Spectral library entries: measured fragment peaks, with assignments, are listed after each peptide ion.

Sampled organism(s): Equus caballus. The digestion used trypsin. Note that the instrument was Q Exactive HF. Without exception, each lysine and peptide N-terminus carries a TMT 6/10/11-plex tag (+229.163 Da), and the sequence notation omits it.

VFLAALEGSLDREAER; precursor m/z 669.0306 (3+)
```text
(110.071 131)
(112.087 114) (Imm-R-NH3)
(115.087 62)
(116.071 103)
(120.081 356) (Imm-F)
(157.133 104) (internal LA-CO)
(158.092 132) (y1-NH3)
(169.133 93)
(171.112 60)
(175.119 922) (y1)
(185.128 86) (internal LA)
(188.159 79)
(197.128 67)
(215.139 64) (internal LE-CO)
(230.170 999) (tag ion)
(233.165 165) (internal FL-CO)
(243.134 67) (internal LE)
(247.144 56)
(248.180 75)
(256.165 78) (internal LAA)
(261.159 156) (internal FL)
(301.243 334) (a1)
(329.238 518) (b1)
(330.674 526) (y5++)
(332.196 133) (internal FLA)
(375.198 212) (y3)
(376.275 175)
(442.322 98)
(448.311 56) (a2)
(463.307 81)
(476.307 445) (b2)
(486.231 127) (y4-H2O)
(504.241 215) (y4)
(516.757 353) (y9++)
(561.395 65) (a3)
(571.365 107)
(589.390 485) (b3)
(600.310 79)
(610.376 165)
(643.315 171) (y5-NH3)
(660.342 117) (y5)
(660.428 739) (b4)
(699.423 168)
(708.857 76) (y13++)
(731.465 751) (b5)
(758.342 126) (y6-NH3)
(765.400 80) (y14++)
(806.497 132)
(812.510 65)
(838.933 191) (y15++)
(844.548 115) (b6)
(901.997 74)
(916.494 66)
(923.987 67)
(924.486 185)
(972.473 97)
(973.592 56) (b7)
(1015.479 177) (y9-NH3)
(1101.518 78)
(1126.516 58)
(1144.523 130) (y10-NH3)
(1214.598 62)
(1328.640 62) (y12-NH3)
(1399.680 70) (y13-NH3)
```
Confidence: 0.99

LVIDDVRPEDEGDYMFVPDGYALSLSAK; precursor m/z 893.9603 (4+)
```text
(120.081 500) (Imm-F)
(136.076 342) (Imm-Y)
(173.128 66)
(185.092 73) (internal PD-CO)
(213.087 248) (internal PD)
(230.170 895) (tag ion)
(270.108 381) (internal PDG)
(315.259 82) (a1)
(343.254 180) (b1)
(349.243 151)
(376.275 597) (y1)
(377.238 425)
(387.166 139)
(405.176 302)
(433.171 128) (internal PDGY)
(433.297 187)
(442.322 146) (b2)
(447.312 549) (y2)
(476.213 181)
(476.307 348)
(485.167 66)
(504.208 123) (internal PDGYA)
(534.345 999) (y3)
(547.340 141)
(555.407 86) (b3)
(589.298 58)
(623.375 159)
(647.428 339) (y4)
(670.434 148) (b4)
(678.380 90)
(691.379 195) (b10++)
(710.407 191)
(734.460 504) (y5)
(749.417 271)
(785.460 508) (b5)
(823.491 111)
(841.925 835) (b13++)
(847.544 198) (y6)
(864.444 143)
(884.998 71)
(898.390 99)
(918.581 108) (y7)
(922.560 64)
(923.456 519) (b14++)
(923.558 70)
(963.513 95)
(964.514 101)
(974.979 164)
(988.977 604) (b15++)
(1037.587 155)
(1038.590 191)
(1048.513 220)
(1062.512 531) (b16++)
(1077.602 56)
(1109.627 73)
(1112.045 233) (b17++)
(1163.631 70)
(1164.633 106)
(1310.702 77)
(1311.700 146)
(1350.748 98) (y11)
(1410.767 85)
(1628.875 117)
(1629.875 160)
```
Confidence: 0.99

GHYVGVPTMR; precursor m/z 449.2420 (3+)
```text
(110.071 392) (Imm-H)
(112.087 21) (Imm-R-NH3)
(115.087 30)
(116.071 27)
(119.049 55)
(120.081 46)
(136.076 999) (Imm-Y)
(157.097 27) (internal VG)
(158.092 63) (y1-NH3)
(171.113 41) (internal PT-CO)
(174.069 27)
(175.119 215) (y1)
(181.097 52) (internal PT-H2O)
(188.160 19)
(198.631 178)
(199.107 57) (internal PT)
(205.100 32) (internal TM-CO)
(212.607 35)
(212.628 81) (b2++)
(230.170 269) (tag ion)
(233.095 25) (internal TM)
(235.144 41)
(246.127 19)
(247.196 30)
(248.180 278)
(252.633 27) (y4++)
(259.196 21) (a1)
(280.163 49)
(280.220 24)
(287.191 132) (b1)
(289.132 65) (y2-NH3)
(294.160 79) (b3++)
(294.217 26)
(306.159 36) (y2)
(312.137 26)
(329.697 41)
(329.754 25)
(365.238 45)
(372.205 33) (b5++)
(376.275 95)
(380.260 30)
(390.180 30) (y3-NH3)
(396.255 256) (a2)
(407.206 79) (y3)
(423.247 32)
(424.250 804) (b2)
(444.227 19)
(460.233 20)
(486.249 30) (y4-H2O)
(486.319 21)
(487.232 118) (y4-NH3)
(495.323 28)
(504.259 254) (y4)
(548.324 29)
(559.319 93) (a3)
(587.313 149) (b3)
(594.889 42)
(595.389 57)
(596.893 38)
(660.349 166) (y6)
(686.381 21) (b4)
(743.403 46) (b5)
(759.417 40) (y7)
(1032.644 27)
```
Confidence: 0.99

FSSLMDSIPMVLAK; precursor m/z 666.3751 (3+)
```text
(120.081 239) (Imm-F)
(136.076 85)
(153.102 539)
(175.119 171)
(185.055 35)
(201.105 739) (internal PM-CO)
(203.121 75) (internal MV-CO)
(213.159 50) (internal VL)
(229.100 999) (internal PM)
(230.170 497) (tag ion)
(231.116 47) (internal MV)
(244.092 52)
(247.074 84) (internal MD)
(300.173 35)
(316.095 69)
(328.168 411) (internal PMV)
(349.243 56) (a1)
(357.175 38)
(358.228 64)
(376.275 649) (y1)
(377.238 151) (b1)
(399.204 34)
(401.286 94)
(441.252 53) (internal IPMV)
(444.282 35) (y6++)
(446.309 56)
(447.312 985) (y2)
(464.270 140) (b2)
(487.271 190)
(516.312 35)
(523.307 73) (a3)
(533.292 115) (b3-H2O)
(551.302 451) (b3)
(559.393 35)
(560.396 889) (y3)
(636.391 151) (a4)
(644.372 78)
(646.375 102) (b4-H2O)
(650.334 271)
(659.464 535) (y4)
(663.383 43)
(664.386 785) (b4)
(757.455 36)
(769.407 63)
(790.505 136) (y5)
(795.427 237) (b5)
(797.401 317)
(812.452 32)
(838.468 37)
(858.504 62)
(887.558 506) (y6)
(896.470 203)
(909.451 44)
(910.453 843) (b6)
(929.542 58)
(969.490 122) (a7)
(979.475 586) (b7-H2O)
(997.485 544) (b7)
(1000.575 50)
(1001.577 56)
(1064.561 35)
(1082.568 72) (a8)
(1092.559 85) (b8-H2O)
(1110.568 97) (b8)
```
Confidence: 0.99

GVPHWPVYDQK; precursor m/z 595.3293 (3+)
```text
(110.072 886) (Imm-H)
(120.081 63)
(132.081 89)
(136.076 73) (Imm-Y)
(138.066 25)
(159.092 877) (Imm-W)
(169.133 294) (internal VP-CO)
(170.060 42)
(175.119 37)
(176.160 24)
(186.153 30)
(188.159 31)
(197.128 137) (internal VP)
(207.124 62) (internal PH-CO)
(212.118 57)
(230.170 408) (tag ion)
(235.119 74) (internal PH)
(240.113 31)
(242.160 25)
(248.180 280)
(257.139 147)
(285.134 99)
(287.191 125) (b1)
(288.695 35)
(296.692 179)
(310.689 153) (b4++)
(313.243 23)
(339.200 42)
(358.265 225) (a2)
(360.191 21) (internal PVY)
(365.238 21)
(376.275 266) (y1)
(380.726 35)
(382.151 56)
(383.207 29) (internal WPV)
(385.257 29)
(386.260 999) (b2)
(389.732 27)
(400.161 41)
(403.729 68) (b5++)
(439.323 43)
(452.255 102) (b6++)
(475.218 24) (internal PVYD)
(475.345 32)
(483.313 172) (b3)
(486.325 28) (y2-H2O)
(487.307 86) (y2-NH3)
(489.359 22)
(504.334 362) (y2)
(524.332 46)
(564.335 18)
(592.377 231) (a4)
(592.861 42)
(619.361 165) (y3)
(620.371 443) (b4)
(636.377 43)
(692.919 36)
(750.432 45)
(778.456 78)
(782.424 232) (y4)
(800.483 38)
(823.965 29)
(881.493 54) (y5)
(978.545 167) (y6)
```
Confidence: 0.99